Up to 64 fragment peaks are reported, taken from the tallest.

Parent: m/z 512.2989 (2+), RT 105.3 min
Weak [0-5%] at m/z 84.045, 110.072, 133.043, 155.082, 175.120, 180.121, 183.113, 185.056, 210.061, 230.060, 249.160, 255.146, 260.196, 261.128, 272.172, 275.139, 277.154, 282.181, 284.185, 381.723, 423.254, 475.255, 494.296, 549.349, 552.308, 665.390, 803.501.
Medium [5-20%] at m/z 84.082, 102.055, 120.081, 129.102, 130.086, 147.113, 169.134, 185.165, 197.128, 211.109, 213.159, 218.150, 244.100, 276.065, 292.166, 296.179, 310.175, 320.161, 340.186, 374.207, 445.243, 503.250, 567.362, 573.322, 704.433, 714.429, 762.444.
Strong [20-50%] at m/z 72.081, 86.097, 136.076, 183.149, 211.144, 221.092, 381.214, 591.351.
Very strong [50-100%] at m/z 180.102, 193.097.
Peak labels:
ion	m/z
y1	147.113
y2	218.150
y3	381.214
y4	494.296
y5	591.351
y5++	296.179
y6	704.433
y7	803.501
b2	221.092
b3	320.161
y1-H2O	129.102
y1-NH3	130.086
a2	193.097
a3	292.166
LP-CO internal	183.149
VL-CO internal	185.165
LP internal	211.144
VL internal	213.159
IY-CO internal	249.160
IY internal	277.154
PIY internal	374.207
PIYA internal	445.243
Imm-V	72.081
Imm-K-NH3	84.082
Imm-L/I	86.097
Imm-Y	136.076
Best match: GYVLPIYAK
Confidence in the match: confident, 99%
Modified residues: none
Formula: C51H78N10O12
Calculated monoisotopic mass: 1022.5801 Da
Precursor mass error: +3.1 ppm
Bond coverage: 7 of 8
Precursor neutral mass: 1022.583 Da
Order not shown by the fragments: G1-Y2

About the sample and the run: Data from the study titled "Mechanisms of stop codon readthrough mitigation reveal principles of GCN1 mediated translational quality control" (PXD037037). Species in the dataset: Caenorhabditis elegans and Homo sapiens. The sample was digested using trypsin. Data were collected with HCD fragmentation on Q Exactive HF.